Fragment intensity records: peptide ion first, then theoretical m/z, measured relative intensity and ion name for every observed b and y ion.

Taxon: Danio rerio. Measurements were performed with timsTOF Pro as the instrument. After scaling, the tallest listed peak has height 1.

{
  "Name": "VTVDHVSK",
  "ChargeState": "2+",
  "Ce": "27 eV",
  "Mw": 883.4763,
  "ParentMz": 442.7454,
  "mz_values": [333.213, 470.272, 552.278, 585.299, 684.367, 785.415],
  "intensity_values": [0.73, 0.95, 0.69, 0.39, 0.46, 1.00],
  "ann": ["y3", "y4", "b5", "y5", "y6", "y7"]
}

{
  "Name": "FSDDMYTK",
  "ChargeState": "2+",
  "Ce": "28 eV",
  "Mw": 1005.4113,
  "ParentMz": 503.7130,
  "mz_values": [235.108, 248.160, 350.135, 411.224, 465.162, 542.264, 596.202, 657.291, 772.318, 859.350, 860.313],
  "intensity_values": [0.25, 0.46, 0.05, 1.00, 0.36, 0.62, 0.21, 0.25, 0.52, 0.91, 0.05],
  "ann": ["b2", "y2", "b3", "y3", "b4", "y4", "b5", "y5", "y6", "y7", "b7"]
}

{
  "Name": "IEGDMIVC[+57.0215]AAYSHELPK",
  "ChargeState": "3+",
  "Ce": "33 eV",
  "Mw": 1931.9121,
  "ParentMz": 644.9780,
  "mz_values": [243.134, 244.166, 312.179, 355.695, 357.250, 415.182, 437.227, 472.745, 486.292, 508.264, 546.223, 588.279, 623.351, 637.814, 659.307, 694.356, 710.383, 758.375, 759.876, 845.900, 873.446, 910.421, 944.484, 1015.521, 1175.551, 1274.620, 1387.704],
  "intensity_values": [0.56, 0.79, 0.96, 0.54, 0.96, 0.88, 1.00, 0.94, 0.22, 0.31, 0.71, 0.49, 0.11, 0.58, 0.56, 0.80, 0.46, 0.12, 0.15, 0.27, 0.88, 0.86, 0.46, 0.67, 0.38, 0.31, 0.51],
  "ann": ["b2", "y2", "y5 2+", "y6 2+", "y3", "b4", "y7 2+", "y8 2+", "y4", "y9 2+", "b5", "y10 2+", "y5", "y11 2+", "b6", "y12 2+", "y6", "b7", "y13 2+", "y15 2+", "y7", "y16 2+", "y8", "y9", "y10", "y11", "y12"]
}